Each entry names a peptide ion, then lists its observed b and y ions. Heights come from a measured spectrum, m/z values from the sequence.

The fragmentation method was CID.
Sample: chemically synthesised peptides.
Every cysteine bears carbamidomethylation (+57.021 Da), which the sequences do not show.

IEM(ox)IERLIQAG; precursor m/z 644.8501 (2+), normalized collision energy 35
```
243.134(20) "b2"
275.135(90) "y3"
388.219(40) "y4"
390.169(30) "b3"
451.244(50) "b7++"
501.303(50) "y5"
503.253(20) "b4"
507.786(190) "b8++"
523.787(20) "y9++"
571.816(999) "b9++"
588.308(70) "y10++"
607.334(669) "b10++"
632.296(30) "b5"
657.404(30) "y6"
786.447(50) "y7"
788.397(50) "b6"
899.531(30) "y8"
901.481(170) "b7"
1014.565(470) "b8"
1046.566(30) "y9"
1142.624(30) "b9"
```

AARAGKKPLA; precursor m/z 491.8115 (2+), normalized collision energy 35
```
203.139(40) "y2"
299.183(30) "b3"
300.192(410) "y3"
342.724(50) "y7++"
370.220(20) "b4"
390.746(100) "b8++"
420.774(30) "y8++"
427.241(20) "b5"
428.287(100) "y4"
447.288(679) "b9++"
456.293(150) "y9++"
555.336(180) "b6"
556.382(50) "y5"
613.403(30) "y6"
683.431(999) "b7"
684.440(320) "y7"
840.541(10) "y8"
```

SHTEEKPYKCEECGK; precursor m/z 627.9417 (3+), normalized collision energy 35
```
225.098(180) "b2"
326.146(30) "b3"
364.165(50) "y3"
391.644(20) "y6++"
455.188(30) "b4"
493.208(30) "y4"
550.772(100) "b9++"
584.231(40) "b5"
585.750(140) "y9++"
622.250(999) "y5"
649.797(150) "y10++"
695.309(20) "b11++"
712.326(20) "b6"
714.318(50) "y11++"
759.830(30) "b12++"
778.840(250) "y12++"
782.281(80) "y6"
829.363(779) "y13++"
839.845(20) "b13++"
868.356(80) "b14++"
910.376(20) "y7"
1170.492(40) "y9"
```

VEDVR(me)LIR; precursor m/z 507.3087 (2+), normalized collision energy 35
```
175.119(60) "y1"
229.118(20) "b2"
286.206(10) "y4++"
288.203(10) "y2"
335.740(999) "y5++"
344.145(20) "b3"
393.253(220) "y6++"
401.287(40) "y3"
457.775(20) "y7++"
726.414(20) "b6"
839.499(100) "b7"
```

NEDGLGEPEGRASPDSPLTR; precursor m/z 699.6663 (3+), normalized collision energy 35
```
244.093(50) "b2"
359.120(20) "b3"
393.211(30) "y7++"
416.141(30) "b4"
486.303(10) "y4"
529.225(110) "b5"
573.336(70) "y5"
577.757(20) "b11++"
578.807(70) "y11++"
586.247(30) "b6"
613.276(40) "b12++"
643.328(20) "y12++"
656.792(110) "b13++"
688.362(90) "y6"
691.855(589) "y13++"
715.289(50) "b7"
756.376(120) "y14++"
762.832(10) "b15++"
785.415(999) "y7"
841.429(90) "y16++"
869.940(250) "y17++"
872.447(30) "y8"
927.453(599) "y18++"
941.385(20) "b9"
943.484(20) "y9"
```

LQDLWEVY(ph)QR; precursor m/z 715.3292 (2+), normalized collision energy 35
```
242.150(160) "b2"
303.178(60) "y2"
357.177(390) "b3"
387.663(30) "y5++"
470.261(250) "b4"
480.702(30) "y6++"
537.244(30) "y7++"
546.207(789) "y3"
594.758(20) "y8++"
645.276(539) "y4"
656.340(400) "b5"
658.787(160) "y9++"
774.318(300) "y5"
785.383(210) "b6"
884.451(300) "b7"
960.398(999) "y6"
1073.482(250) "y7"
1127.481(70) "b8"
1188.509(709) "y8"
1255.539(50) "b9"
```

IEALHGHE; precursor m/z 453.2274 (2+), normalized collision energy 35
```
148.060(40) "y1"
240.104(30) "y4++"
243.134(450) "b2"
285.119(90) "y2"
314.171(270) "b3"
332.164(340) "y6++"
342.141(240) "y3"
379.701(200) "b7++"
396.685(280) "y7++"
427.255(90) "b4"
479.200(360) "y4"
564.314(150) "b5"
592.284(180) "y5"
621.336(30) "b6"
663.321(999) "y6"
758.394(110) "b7"
792.363(120) "y7"
```

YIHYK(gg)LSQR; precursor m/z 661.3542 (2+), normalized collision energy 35
```
303.178(20) "y2"
390.210(80) "y3"
414.214(130) "b3"
454.751(20) "y6++"
466.753(10) "b6++"
503.294(110) "y4"
523.281(999) "y7++"
577.277(40) "b4"
579.823(40) "y8++"
745.432(150) "y5"
819.415(50) "b5"
908.495(240) "y6"
932.499(50) "b6"
1019.531(20) "b7"
1045.554(80) "y7"
1147.589(20) "b8"
```